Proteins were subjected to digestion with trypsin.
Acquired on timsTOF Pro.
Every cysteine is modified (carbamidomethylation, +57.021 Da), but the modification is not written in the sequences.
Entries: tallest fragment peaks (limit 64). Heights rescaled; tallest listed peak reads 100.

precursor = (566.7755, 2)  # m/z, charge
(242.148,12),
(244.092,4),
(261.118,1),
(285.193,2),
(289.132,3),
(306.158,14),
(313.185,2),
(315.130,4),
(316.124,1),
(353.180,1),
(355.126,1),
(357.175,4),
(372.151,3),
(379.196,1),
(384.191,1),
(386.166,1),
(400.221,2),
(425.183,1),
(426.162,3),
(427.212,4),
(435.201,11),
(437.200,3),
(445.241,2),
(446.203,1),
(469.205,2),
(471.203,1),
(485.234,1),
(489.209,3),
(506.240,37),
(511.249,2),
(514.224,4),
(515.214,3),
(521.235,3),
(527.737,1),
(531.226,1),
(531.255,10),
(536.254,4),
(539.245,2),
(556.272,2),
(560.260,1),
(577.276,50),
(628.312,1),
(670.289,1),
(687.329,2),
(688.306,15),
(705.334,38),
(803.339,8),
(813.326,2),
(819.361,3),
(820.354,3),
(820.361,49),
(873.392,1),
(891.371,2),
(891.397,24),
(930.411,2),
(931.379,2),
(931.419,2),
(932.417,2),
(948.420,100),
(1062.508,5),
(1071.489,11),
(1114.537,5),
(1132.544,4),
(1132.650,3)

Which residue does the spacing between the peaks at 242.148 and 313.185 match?
The gap equals 71.037 and corresponds to alanine (A), which has a residue mass of 71.037.

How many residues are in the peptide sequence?
Length: 11 residues.

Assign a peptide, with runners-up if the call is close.
ALGADQAAEMR (prob. 0.99)

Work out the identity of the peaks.
306.158: y2, 435.201: y3, 506.240: y4, 577.276: y5, 705.334: y6, 820.361: y7, 891.397: y8, 446.203: y8^2+, 948.420: y9, 531.255: y10^2+, 242.148: b3, 313.185: b4, 556.272: b6, 289.132: y2-NH3, 489.209: y4-NH3, 687.329: y6-H2O, 688.306: y6-NH3, 803.339: y7-NH3, 873.392: y8-H2O, 437.200: y8-H2O^2+, 930.411: y9-H2O, 539.245: b6-NH3, 285.193: a4, 1132.544: precursor, 244.092: int(DQ), 315.130: int(ADQ), 357.175: int(LGAD), 372.151: int(GADQ), 386.166: int(ADQA), 931.419: y9-H2O isotope, 932.417: y9-H2O 2nd isotope

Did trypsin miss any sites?
The peptide contains none.

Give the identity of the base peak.
The peak at m/z 948.420 belongs to y9, i.e. the last 9 residues (GADQAAEMR), charge 1+.